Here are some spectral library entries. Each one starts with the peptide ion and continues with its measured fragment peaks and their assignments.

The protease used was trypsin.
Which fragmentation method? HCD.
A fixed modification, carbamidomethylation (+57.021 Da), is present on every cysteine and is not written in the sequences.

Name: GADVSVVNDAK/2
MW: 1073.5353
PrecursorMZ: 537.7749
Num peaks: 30
129.055 156
129.065 683 b2+
129.101 766 y1-H2O+
130.086 236 y1-NH3+
136.076 179
144.011 156
147.113 219 y1+
149.046 185
186.357 154
187.108 842 VS internal
201.123 152 y2-NH3+
215.142 182
218.150 264 y2+
242.089 144
244.093 959 b3+
281.051 339
299.062 427
301.057 168
315.167 321 y3-H2O+
329.941 148
333.177 249 y3+
423.810 196
441.817 144
447.221 288 y4+
473.259 145
546.288 445 y5+
645.354 235 y6+
732.384 999 y7+
831.450 165 y8+
1061.008 185
ID confidence: 99%